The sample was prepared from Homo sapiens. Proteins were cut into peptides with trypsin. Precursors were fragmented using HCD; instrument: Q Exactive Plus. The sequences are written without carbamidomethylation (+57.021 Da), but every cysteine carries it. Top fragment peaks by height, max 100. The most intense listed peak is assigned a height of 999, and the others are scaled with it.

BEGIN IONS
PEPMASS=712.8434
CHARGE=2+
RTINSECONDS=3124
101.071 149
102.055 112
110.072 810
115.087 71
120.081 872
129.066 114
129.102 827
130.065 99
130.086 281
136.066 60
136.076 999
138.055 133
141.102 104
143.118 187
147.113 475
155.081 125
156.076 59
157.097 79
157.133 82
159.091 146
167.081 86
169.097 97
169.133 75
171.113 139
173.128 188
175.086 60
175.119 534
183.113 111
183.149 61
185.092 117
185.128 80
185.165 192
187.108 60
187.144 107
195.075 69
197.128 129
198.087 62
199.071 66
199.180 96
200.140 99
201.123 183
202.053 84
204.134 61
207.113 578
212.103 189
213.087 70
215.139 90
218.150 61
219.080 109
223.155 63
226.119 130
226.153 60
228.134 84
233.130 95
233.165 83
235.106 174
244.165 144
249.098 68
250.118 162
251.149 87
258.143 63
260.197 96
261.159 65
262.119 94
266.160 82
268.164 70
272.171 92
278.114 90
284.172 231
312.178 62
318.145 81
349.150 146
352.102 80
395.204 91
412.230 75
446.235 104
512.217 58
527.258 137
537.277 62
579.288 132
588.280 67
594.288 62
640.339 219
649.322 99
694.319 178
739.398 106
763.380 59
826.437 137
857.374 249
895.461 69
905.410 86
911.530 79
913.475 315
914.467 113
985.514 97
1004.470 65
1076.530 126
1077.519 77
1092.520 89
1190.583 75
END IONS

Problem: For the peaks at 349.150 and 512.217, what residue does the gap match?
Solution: Difference 163.067, in line with tyrosine (Y) (residue mass 163.063).

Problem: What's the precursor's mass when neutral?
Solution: By the relation M = (m/z − 1.00728) × 2, M is 1423.672 Da.

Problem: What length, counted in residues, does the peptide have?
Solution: It has 12 residues.

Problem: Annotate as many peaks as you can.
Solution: immonium Y = 136.08, immonium F = 120.08, y1-H2O = 129.10, immonium H = 110.07, a2 = 207.11, y1 = 147.11, y8 = 913.48, y1-NH3 = 130.09, y2 = 284.17, y5 = 640.34, b2 = 235.11, immonium Q = 101.07, b3 = 349.15, y7 = 826.44, y4 = 527.26, y9 = 1076.53, y6 = 739.40, y3-NH3 = 395.20, y2-H2O = 266.16, y10 = 1190.58, y3 = 412.23, y8-H2O = 895.46, b4 = 512.22

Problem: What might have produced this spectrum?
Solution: SFNYSSVLDQHK (0.99)

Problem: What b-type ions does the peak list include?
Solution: b2, b3 and b4.